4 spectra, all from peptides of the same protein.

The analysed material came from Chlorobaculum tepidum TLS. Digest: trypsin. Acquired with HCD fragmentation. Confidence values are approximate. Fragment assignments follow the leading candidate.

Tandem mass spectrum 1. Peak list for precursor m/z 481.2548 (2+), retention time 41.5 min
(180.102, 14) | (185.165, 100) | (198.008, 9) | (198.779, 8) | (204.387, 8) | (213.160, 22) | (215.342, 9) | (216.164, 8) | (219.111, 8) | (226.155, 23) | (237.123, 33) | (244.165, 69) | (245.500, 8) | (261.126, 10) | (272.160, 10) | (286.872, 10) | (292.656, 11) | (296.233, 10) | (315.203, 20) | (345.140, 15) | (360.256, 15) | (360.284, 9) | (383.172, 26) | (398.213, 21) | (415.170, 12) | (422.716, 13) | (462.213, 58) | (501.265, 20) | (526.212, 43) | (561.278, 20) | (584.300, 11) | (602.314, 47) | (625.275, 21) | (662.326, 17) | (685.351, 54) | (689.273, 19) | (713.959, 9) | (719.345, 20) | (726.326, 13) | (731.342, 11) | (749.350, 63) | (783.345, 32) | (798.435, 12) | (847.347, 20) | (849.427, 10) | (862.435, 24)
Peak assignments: 244.17: y2 | 315.20: y3 | 501.27: y5 | 602.31: y6 | 749.35: y7 | 862.44: y8 | 213.16: b2 | 226.16: y2-H2O | 584.30: y6-H2O | 292.66: y6-H2O²⁺ | 685.35: y7-CH4SO | 731.34: y7-H2O | 798.44: y8-CH4SO | 422.72: y8-H2O²⁺ | 185.17: a2 | 261.13: int LM(ox)
Peptide candidates:
- VLM(ox)TGEAPK 0.99
Probable second peptide in the scan: LGTYGM(ox)M(ox)R [z=2] - 272.16: b3 | 526.21: y4 | 689.27: y5 | 847.35: y7

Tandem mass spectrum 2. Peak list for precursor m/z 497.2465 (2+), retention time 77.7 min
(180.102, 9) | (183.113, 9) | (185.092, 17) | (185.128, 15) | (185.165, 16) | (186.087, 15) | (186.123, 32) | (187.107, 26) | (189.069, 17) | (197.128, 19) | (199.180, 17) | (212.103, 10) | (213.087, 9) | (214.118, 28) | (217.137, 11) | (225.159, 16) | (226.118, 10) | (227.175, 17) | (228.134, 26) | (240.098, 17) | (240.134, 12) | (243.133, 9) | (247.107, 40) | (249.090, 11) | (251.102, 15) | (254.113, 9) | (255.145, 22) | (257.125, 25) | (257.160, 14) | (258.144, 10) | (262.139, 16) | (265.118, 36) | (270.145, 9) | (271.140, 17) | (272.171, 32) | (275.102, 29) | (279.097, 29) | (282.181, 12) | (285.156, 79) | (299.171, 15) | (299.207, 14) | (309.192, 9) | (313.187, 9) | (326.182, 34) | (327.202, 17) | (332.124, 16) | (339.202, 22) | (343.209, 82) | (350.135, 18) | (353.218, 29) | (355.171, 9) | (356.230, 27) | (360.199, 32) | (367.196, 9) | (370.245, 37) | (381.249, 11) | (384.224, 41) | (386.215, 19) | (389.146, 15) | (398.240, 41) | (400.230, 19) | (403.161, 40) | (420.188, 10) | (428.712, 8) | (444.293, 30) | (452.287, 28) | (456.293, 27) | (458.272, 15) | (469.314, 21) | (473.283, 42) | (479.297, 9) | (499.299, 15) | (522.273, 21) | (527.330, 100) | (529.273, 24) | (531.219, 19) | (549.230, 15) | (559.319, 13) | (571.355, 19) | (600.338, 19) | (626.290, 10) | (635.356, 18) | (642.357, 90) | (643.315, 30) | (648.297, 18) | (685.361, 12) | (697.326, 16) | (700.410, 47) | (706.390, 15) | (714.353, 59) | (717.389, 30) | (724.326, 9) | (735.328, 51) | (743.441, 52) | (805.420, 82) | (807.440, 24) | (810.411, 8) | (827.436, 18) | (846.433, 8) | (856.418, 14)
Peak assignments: 343.21: y3 | 456.29: y4 | 527.33: y5 | 642.36: y6 | 805.42: y7 | 189.07: b2 | 326.18: y3-NH3
Peptide candidates:
- GMYDAIPAR 0.98
Probable second peptide in the scan: SVTALSIM(ox)R [z=2] - 187.11: b2 | 522.27: y4 | 635.36: y5 | 706.39: y6 | 807.44: y7

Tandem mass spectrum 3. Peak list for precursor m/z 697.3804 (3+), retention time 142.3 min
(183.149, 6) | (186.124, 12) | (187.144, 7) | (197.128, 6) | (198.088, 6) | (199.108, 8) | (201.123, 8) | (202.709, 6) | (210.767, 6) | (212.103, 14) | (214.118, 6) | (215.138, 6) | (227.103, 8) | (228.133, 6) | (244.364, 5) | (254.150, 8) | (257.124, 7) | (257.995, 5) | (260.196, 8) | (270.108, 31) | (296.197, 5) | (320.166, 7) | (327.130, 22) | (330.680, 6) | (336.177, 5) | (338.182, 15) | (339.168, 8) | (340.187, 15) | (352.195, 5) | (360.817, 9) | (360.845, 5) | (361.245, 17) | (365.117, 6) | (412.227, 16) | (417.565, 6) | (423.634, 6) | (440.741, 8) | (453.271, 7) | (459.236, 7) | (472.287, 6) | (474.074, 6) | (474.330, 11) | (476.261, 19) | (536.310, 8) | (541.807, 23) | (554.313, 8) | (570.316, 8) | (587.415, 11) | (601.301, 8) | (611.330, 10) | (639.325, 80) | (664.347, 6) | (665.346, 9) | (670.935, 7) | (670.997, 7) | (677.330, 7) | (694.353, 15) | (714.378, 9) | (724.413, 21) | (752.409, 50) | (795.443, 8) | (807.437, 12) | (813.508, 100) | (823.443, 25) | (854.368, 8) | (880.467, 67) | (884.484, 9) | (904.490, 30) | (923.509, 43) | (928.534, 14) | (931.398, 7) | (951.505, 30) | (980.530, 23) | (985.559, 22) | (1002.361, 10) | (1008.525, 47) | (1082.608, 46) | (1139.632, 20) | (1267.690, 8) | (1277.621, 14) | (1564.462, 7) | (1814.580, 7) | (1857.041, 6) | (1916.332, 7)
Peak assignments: 260.20: y2 | 361.25: y3 | 474.33: y4 | 587.42: y5 | 813.51: y7 | 928.53: y8 | 985.56: y9 | 1082.61: y10 | 541.81: y10²⁺ | 1139.63: y11 | 570.32: y11²⁺ | 1267.69: y13 | 476.26: b4 | 639.33: b5 | 320.17: b5²⁺ | 752.41: b6 | 823.44: b7 | 412.23: b7²⁺ | 880.47: b8 | 440.74: b8²⁺ | 951.51: b9 | 1008.53: b10 | 1277.62: b13 | 459.24: b4-NH3 | 611.33: a5 | 724.41: a6 | 923.51: a9 | 980.53: a10 | 187.14: int LT-CO | 197.13: int LT-H2O | 199.11: int PE-CO | 212.10: int GPG | 215.14: int LT | 227.10: int PE | 257.12: int AGAG | 270.11: int PGD | 327.13: int GPGD | 340.19: int PEL | 453.27: int PELL
Peptide candidates:
- RGYVYIAGAGPGDPELLTLK 0.99

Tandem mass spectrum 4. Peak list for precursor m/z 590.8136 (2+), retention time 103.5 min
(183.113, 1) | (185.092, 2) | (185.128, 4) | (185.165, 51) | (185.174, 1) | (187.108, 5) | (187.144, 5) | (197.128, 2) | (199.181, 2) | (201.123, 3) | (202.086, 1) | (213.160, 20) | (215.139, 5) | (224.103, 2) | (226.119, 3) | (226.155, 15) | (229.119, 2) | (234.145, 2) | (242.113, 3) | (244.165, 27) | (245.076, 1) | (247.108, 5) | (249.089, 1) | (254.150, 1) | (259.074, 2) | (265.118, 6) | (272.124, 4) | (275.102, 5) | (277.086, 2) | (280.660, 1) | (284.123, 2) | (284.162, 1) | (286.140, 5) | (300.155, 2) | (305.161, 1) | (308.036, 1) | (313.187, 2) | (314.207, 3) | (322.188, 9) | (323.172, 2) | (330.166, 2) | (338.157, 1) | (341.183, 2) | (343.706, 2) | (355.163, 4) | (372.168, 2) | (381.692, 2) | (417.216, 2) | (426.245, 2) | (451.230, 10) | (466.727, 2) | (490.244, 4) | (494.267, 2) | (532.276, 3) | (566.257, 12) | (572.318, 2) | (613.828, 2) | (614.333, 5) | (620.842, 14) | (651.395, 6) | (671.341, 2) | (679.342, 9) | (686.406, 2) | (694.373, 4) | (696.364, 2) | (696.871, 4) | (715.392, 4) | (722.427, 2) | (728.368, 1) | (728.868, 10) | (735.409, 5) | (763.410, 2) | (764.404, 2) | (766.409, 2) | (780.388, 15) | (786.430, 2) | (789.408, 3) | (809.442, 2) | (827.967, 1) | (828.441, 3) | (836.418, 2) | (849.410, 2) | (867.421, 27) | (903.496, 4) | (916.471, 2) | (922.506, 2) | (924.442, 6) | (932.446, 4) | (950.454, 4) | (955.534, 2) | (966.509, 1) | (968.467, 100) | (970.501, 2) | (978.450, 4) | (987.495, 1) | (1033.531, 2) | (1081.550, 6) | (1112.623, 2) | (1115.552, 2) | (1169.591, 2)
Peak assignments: 322.19: y2 | 451.23: y3 | 566.26: y4 | 679.34: y5 | 780.39: y6 | 867.42: y7 | 968.47: y8 | 1081.55: y9 | 213.16: b2 | 314.21: b3 | 305.16: y2-NH3 | 381.69: y6-H2O²⁺ | 849.41: y7-H2O | 950.45: y8-H2O | 532.28: y9-H2O²⁺ | 185.17: a2 | 187.14: int IT-CO | 197.13: int IT-H2O | 201.12: int LD-CO | 215.14: int IT | 229.12: int LD | 245.08: int DE | 330.17: int TLD
Peptide candidates:
- VITSTLDEFR 0.99
Probable second peptide in the scan: EYGIDVPKPGSVEAEAPKPM(ox)AR [z=4] - 490.24: y4 | 715.39: y6 | 786.43: y7 | 1115.55: y10

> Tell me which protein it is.
uroporphyrinogen-III C-methyltransferase (CT2238, Q8KAC5).

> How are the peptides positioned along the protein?
RGYVYIAGAGPGDPELLTLK (15-34), VITSTLDEFR (210-219), VLMTGEAPK (252-260), GMYDAIPAR (433-441).

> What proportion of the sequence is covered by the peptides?
Out of 461 residues, 48; that is 10%.